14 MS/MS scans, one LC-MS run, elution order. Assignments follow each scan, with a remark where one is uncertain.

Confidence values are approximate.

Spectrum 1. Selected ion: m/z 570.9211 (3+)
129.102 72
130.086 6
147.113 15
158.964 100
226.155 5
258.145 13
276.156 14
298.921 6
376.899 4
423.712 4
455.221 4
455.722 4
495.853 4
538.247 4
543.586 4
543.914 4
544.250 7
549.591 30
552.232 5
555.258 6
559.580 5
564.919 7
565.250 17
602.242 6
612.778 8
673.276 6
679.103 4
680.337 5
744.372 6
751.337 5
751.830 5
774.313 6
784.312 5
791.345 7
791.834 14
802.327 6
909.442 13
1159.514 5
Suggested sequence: KNEDN[+0.9840]AETQKM[+15.9949]EEK
Probability: 90%
Alternative assignments: KN[+0.9840]EDNAETQKM[+15.9949]EEK (10%)
The peaks do not settle the modification site.
Chemical formula: C67H111N19O31S
Peak annotations under the best match: 129.102: y1-H2O; 130.086: y1-NH3; 147.113: y1; 258.145: y2-H2O; 276.156: y2; 455.221: y7 2+; 455.722: y7 2+ 13C; 549.591: p-CH4SO 3+; 552.232: y4; 555.258: y9 2+; 564.919: p-H2O 3+; 565.250: p-NH3 3+; 602.242: b5; 612.778: y10 2+; 673.276: b6; 680.337: y5; 774.313: b13-NH3 2+; 784.312: b7-H2O; 791.345: y6-NH3; 791.834: y13 2+; 802.327: b7; 909.442: y7; 1159.514: b10

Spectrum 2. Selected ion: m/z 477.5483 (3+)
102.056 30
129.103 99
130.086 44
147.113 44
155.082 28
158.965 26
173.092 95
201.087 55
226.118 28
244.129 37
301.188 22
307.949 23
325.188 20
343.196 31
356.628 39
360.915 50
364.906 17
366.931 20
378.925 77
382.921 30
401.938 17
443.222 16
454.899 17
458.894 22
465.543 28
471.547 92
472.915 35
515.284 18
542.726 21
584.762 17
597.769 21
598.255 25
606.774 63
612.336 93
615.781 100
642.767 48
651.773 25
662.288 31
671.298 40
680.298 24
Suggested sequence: AETEDKESEVKK with a calcium ion in place of two protons (+37.947 Da); the site is not settled
Probability: 40%
Peak annotations: 102.056: immonium E; 129.103: y1-H2O; 130.086: y1-NH3; 147.113: y1; 173.092: a2; 201.087: b2; 443.222: y7 2+; 471.547: p-H2O 3+; 606.774: y10-H2O 2+; 615.781: y10 2+; 642.767: b11 2+; 671.298: y11-H2O 2+; 680.298: y11 2+

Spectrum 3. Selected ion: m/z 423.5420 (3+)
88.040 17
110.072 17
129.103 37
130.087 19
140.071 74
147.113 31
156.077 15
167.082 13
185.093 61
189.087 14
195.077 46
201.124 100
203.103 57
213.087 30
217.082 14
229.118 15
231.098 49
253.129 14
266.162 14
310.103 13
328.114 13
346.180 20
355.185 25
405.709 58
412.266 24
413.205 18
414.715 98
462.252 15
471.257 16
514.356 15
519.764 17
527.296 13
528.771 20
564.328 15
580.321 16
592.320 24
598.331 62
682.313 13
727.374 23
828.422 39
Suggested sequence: ETD[-18.0106]ITEADHKK
Probability: 40%
Alternative assignments: ET[-18.0106]DITEADHKK (35%); E[-18.0106]TDITEADHKK (10%)
The peaks do not settle the modification site.
Peak annotations under the best match: 88.040: immonium D; 110.072: immonium H; 129.103: y1-H2O; 130.087: y1-NH3; 147.113: y1; 203.103: a2; 213.087: b2-H2O; 231.098: b2; 266.162: int. HK; 310.103: b3-H2O; 328.114: b3; 355.185: y6-H2O 2+; 405.709: y7-H2O 2+; 412.266: y3; 413.205: int. TD[-18.0106]IT; 414.715: y7 2+; 462.252: y8-H2O 2+; 471.257: y8 2+; 519.764: y9 2+; 527.296: y4; 580.321: y5-H2O; 598.331: y5; 727.374: y6; 828.422: y7

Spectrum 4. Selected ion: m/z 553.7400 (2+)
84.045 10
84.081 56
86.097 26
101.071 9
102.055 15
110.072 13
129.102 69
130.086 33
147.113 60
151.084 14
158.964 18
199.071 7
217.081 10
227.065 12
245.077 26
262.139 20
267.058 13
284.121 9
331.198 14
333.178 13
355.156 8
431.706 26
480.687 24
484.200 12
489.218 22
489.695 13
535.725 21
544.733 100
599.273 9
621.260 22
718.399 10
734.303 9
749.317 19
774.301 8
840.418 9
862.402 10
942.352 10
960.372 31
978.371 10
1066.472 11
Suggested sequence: EDIQHEADK plus a sodium ion in place of a proton (+21.982 Da), site not determined
Probability: 90%
Peak annotations: 84.045: immonium E-H2O; 84.081: immonium K-NH3; 86.097: immonium L/I; 101.071: immonium Q; 102.055: a1; 110.072: immonium H; 129.102: y1-H2O; 130.086: y1-NH3; 147.113: y1; 217.081: a2; 227.065: b2-H2O; 245.077: b2; 262.139: y2; 333.178: y3; 431.706: y7 2+; 480.687: b8 2+; 484.200: y4; 489.218: y8 2+; 544.733: p-H2O 2+; 621.260: y5; 749.317: y6; 774.301: b6; 862.402: y7; 942.352: b8-H2O; 960.372: b8

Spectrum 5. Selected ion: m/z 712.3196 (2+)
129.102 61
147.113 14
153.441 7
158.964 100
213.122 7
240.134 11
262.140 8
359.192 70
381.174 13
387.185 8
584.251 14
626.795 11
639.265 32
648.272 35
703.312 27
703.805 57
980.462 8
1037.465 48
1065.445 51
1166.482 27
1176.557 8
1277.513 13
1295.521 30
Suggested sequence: KEEENENGIPDK with a sodium ion in place of a proton (+21.982 Da) (unlocalised)
Probability: 90%
Peak annotations: 129.102: y1-H2O; 147.113: y1; 240.134: b2-H2O; 262.140: y2; 359.192: y3; 387.185: b3; 639.265: b11 2+; 648.272: y11 2+; 703.312: p-H2O 2+; 703.805: p-NH3 2+; 1037.465: y9; 1065.445: b9; 1166.482: y10; 1277.513: b11; 1295.521: y11

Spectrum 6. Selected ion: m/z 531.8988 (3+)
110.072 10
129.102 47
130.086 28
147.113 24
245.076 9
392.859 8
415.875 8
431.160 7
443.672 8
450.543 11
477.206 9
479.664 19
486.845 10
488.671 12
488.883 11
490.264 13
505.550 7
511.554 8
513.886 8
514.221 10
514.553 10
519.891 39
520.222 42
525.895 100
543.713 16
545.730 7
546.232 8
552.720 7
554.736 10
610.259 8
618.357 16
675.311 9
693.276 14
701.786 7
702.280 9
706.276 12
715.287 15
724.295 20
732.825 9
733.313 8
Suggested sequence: EDIQHEADKANGTK with a calcium ion in place of two protons (+37.947 Da) (unlocalised)
Probability: 90%
Peak annotations: 110.072: immonium H; 129.102: y1-H2O; 130.086: y1-NH3; 147.113: y1; 245.076: b2; 431.160: b7 2+; 450.543: y12 3+; 477.206: y9-H2O 2+; 479.664: b8-H2O 2+; 488.671: b8 2+; 488.883: y13 3+; 490.264: y5; 525.895: p-H2O 3+; 543.713: b9-H2O 2+; 545.730: y10-H2O 2+; 546.232: y10-NH3 2+; 552.720: b9 2+; 554.736: y10 2+; 610.259: y11-NH3 2+; 618.357: y6; 675.311: y12 2+; 715.287: b13-H2O 2+; 724.295: b13 2+; 732.825: y13 2+

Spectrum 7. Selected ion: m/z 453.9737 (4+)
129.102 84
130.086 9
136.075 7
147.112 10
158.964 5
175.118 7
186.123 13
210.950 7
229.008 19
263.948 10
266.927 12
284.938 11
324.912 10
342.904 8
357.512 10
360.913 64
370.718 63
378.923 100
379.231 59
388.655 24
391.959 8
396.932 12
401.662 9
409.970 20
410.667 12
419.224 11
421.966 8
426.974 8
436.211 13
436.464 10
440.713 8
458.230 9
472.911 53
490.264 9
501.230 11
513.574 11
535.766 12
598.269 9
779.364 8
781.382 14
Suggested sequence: AGKEDIQ[+0.9840]HEADKANGTK
Probability: 85%
Chemical formula: C74H121N23O30
Peak annotations: 129.102: y1-H2O; 130.086: y1-NH3; 147.112: y1; 357.512: y10 3+; 419.224: y4; 436.211: y16 4+; 436.464: y16 4+ 13C; 440.713: b8 2+; 458.230: y9-H2O 2+; 490.264: y5; 501.230: b5; 535.766: y10 2+; 598.269: b11 2+

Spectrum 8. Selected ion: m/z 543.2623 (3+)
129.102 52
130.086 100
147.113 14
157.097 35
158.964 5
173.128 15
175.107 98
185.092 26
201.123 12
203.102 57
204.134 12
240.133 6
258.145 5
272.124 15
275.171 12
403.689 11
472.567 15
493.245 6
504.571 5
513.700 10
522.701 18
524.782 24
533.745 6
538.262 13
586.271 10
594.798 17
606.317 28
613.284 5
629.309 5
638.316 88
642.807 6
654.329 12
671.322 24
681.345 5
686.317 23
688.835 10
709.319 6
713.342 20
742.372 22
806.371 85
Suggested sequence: TTSLEK[+162.0528]PSEAM[+15.9949]AGK
Probability: 70%
Peak annotations: 129.102: y1-H2O; 130.086: y1-NH3; 147.113: y1; 173.128: int. SL-CO; 175.107: a2; 185.092: b2-H2O; 201.123: int. SL; 203.102: b2; 204.134: y2; 258.145: y3-NH3; 272.124: b3-H2O; 275.171: y3; 403.689: y8 2+; 493.245: y5; 613.284: y10 2+; 681.345: y12-CH4SO 2+; 709.319: y7; 713.342: y12 2+; 742.372: y8-CH4SO; 806.371: y8

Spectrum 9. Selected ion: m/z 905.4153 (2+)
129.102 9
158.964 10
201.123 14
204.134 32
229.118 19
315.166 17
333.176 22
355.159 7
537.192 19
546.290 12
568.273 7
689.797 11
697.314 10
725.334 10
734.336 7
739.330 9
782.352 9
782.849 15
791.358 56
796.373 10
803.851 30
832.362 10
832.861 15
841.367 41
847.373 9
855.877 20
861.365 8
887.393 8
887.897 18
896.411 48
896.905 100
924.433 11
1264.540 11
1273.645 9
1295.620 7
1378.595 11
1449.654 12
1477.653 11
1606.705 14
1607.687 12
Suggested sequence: VENGDENKQVENVEGK, carrying a sodium ion in place of a proton (+21.982 Da) at an undetermined site
Probability: 90%
Peak annotations: 129.102: y1-H2O; 201.123: a2; 204.134: y2; 229.118: b2; 315.166: a3; 333.176: y3; 546.290: y5; 689.797: b12 2+; 697.314: y6; 725.334: y13-H2O 2+; 734.336: y13 2+; 739.330: b13 2+; 782.352: y14-H2O 2+; 782.849: y14-NH3 2+; 791.358: y14 2+; 796.373: y7; 803.851: b14 2+; 832.362: b15 2+; 832.861: b15 2+ 13C; 847.373: y15-NH3 2+; 855.877: y15 2+; 896.411: p-H2O 2+; 896.905: p-NH3 2+; 924.433: y8; 1264.540: b11; 1295.620: y11; 1378.595: b12; 1449.654: y13-H2O; 1477.653: b13; 1606.705: b14

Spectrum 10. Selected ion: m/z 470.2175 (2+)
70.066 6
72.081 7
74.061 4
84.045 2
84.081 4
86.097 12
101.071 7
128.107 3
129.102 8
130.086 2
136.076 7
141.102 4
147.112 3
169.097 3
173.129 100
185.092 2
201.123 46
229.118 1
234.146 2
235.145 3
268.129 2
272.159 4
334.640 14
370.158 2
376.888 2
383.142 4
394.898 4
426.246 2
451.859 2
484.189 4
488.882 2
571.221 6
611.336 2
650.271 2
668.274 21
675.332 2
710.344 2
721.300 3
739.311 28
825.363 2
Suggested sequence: TVAPSTC[+45.9877]SK
Probability: 90%
Peak annotations: 70.066: immonium P; 72.081: immonium V; 74.061: a1; 84.081: immonium K-NH3; 129.102: y1-H2O; 130.086: y1-NH3; 141.102: int. AP-CO; 147.112: y1; 169.097: int. AP; 173.129: a2; 185.092: int. PS; 201.123: b2; 234.146: y2; 272.159: b3; 334.640: y6 2+; 370.158: y7 2+; 383.142: y3; 484.189: y4; 571.221: y5; 668.274: y6; 721.300: y7-H2O; 739.311: y7

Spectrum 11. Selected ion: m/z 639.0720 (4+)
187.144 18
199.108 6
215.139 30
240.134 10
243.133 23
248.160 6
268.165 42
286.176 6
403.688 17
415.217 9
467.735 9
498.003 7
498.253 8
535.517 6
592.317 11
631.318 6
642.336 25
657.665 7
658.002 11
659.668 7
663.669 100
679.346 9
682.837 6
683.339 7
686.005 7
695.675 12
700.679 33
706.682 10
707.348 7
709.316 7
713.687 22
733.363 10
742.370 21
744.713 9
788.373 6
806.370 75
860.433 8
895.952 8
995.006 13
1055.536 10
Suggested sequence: ATIEPTANK[+162.0528]TTSLEKPSEAM[+15.9949]AGK
Probability: 35%
Peak annotations: 268.165: b3-H2O; 286.176: b3; 403.688: y8 2+; 415.217: b4; 467.735: y9 2+; 682.837: y13 2+; 683.339: y13 2+ 13C; 709.316: y7; 713.687: y19 3+; 733.363: y14 2+; 742.370: y8-CH4SO; 806.370: y8

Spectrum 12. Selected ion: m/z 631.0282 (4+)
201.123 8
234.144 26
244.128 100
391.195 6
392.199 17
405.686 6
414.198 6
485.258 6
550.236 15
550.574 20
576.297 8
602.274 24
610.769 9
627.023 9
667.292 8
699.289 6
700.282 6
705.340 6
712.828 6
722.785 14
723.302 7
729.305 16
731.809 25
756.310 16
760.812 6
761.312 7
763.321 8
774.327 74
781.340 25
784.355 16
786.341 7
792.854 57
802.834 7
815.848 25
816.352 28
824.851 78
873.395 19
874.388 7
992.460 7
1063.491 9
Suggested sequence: KEQTDDGVSVEDTVM[+15.9949]KENVESK, carrying a calcium ion in place of two protons (+37.947 Da) at an undetermined site
Probability: 40%
Peak annotations: 201.123: int. TV; 234.144: y2; 244.128: b4 2+; 550.236: y14 3+; 550.574: y14 3+ 13C; 576.297: y5; 602.274: b5; 667.292: y11 2+; 699.289: b6-H2O; 700.282: b6-NH3; 705.340: y6; 723.302: y12-NH3 2+; 731.809: y12 2+; 756.310: b7-H2O; 763.321: b20 3+; 774.327: b7; 781.340: y13 2+; 792.854: y14-CH4SO 2+; 815.848: y14-H2O 2+; 816.352: y14-NH3 2+; 824.851: y14 2+; 873.395: b8; 874.388: y15 2+

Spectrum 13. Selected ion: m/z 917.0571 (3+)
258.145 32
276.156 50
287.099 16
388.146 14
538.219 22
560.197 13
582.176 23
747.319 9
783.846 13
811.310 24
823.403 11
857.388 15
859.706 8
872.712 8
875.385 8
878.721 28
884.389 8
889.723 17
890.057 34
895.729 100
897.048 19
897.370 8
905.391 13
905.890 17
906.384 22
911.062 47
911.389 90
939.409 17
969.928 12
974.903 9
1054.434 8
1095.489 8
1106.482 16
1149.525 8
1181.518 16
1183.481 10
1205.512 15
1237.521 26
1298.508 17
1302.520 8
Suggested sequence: DGNTGDIKEEGTLVDEDKGTDM[+15.9949]DEK and a sodium ion in place of a proton (+21.982 Da), position not fixed by the fragments
Probability: 40%
Peak annotations: 258.145: y2-H2O; 276.156: y2; 287.099: b3; 388.146: b4; 538.219: y4; 560.197: b6; 747.319: y13-NH3 2+; 783.846: b15 2+; 811.310: y7; 859.706: y23 3+; 878.721: y24 3+; 895.729: p-CH4SO 3+; 897.370: b17-NH3 2+; 905.890: b17 2+; 906.384: b17 2+ 13C; 911.062: p-H2O 3+; 911.389: p-NH3 3+; 939.409: y8; 969.928: b18 2+; 974.903: y17 2+; 1054.434: y9; 1095.489: y19 2+; 1106.482: b21 2+; 1149.525: y21-CH4SO 2+; 1181.518: y21 2+; 1183.481: y10; 1237.521: b23 2+; 1298.508: y11

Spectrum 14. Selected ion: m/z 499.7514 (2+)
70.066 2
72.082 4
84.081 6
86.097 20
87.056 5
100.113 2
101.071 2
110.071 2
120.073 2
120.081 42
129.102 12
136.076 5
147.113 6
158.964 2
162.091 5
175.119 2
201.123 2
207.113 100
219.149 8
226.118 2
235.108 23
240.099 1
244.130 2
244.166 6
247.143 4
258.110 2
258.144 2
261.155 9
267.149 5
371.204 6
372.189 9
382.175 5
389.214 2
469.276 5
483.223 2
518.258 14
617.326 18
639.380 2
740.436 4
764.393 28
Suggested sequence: SFFVQ[+0.9840]QNK
Probability: 99%
Chemical formula: C46H67N11O14
Organism: Arabidopsis thaliana
Peak annotations: 72.082: immonium V; 84.081: immonium K-NH3; 87.056: immonium N; 101.071: immonium Q; 120.081: immonium F; 129.102: y1-H2O; 147.113: y1; 207.113: a2; 219.149: int. FV-CO; 235.108: b2; 244.130: y2-NH3; 247.143: int. FV; 258.110: int. Q[+0.9840]Q; 261.155: y2; 371.204: y3-H2O; 372.189: y3-NH3; 382.175: b3; 389.214: y3; 518.258: y4; 617.326: y5; 764.393: y6

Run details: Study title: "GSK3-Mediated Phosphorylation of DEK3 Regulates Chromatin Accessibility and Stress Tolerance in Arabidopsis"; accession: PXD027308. Sample source (organism): Arabidopsis thaliana. The protein sample was treated with trypsin for digestion. The instrument was Q Exactive, and the fragmentation method was HCD.